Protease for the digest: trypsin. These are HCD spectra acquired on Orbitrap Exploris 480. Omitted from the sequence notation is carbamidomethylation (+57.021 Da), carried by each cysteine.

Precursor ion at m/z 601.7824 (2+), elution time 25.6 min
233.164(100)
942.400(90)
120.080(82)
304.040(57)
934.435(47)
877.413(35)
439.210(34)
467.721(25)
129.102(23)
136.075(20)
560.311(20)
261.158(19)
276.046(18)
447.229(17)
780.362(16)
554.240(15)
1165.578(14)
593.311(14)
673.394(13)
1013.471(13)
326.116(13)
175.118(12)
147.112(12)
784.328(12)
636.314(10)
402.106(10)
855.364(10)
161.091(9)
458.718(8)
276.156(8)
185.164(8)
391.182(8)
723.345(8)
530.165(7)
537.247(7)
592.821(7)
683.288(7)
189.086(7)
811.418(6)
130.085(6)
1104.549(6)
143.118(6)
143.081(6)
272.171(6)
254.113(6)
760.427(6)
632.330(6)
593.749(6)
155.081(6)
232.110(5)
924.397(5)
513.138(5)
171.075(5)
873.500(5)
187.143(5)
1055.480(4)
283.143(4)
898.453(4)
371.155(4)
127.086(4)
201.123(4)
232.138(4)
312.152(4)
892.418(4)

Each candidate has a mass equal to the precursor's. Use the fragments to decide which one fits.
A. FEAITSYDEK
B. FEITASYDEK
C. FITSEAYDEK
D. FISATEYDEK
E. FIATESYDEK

D fits best. b and y ions matched: 5 for A, 5 for B, 7 for C, 10 for D and 7 for E.

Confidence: 99%
Fragment ions: 147.112 = y1; 276.156 = y2; 391.182 = y3; 554.240 = y4; 683.288 = y5; 784.328 = y6; 855.364 = y7; 942.400 = y8; 1055.480 = y9; 261.158 = b2; 129.102 = y1-H2O; 130.085 = y1-NH3; 924.397 = y8-H2O; 233.164 = a2; 201.123 = internal IS; 120.080 = immonium F; 136.075 = immonium Y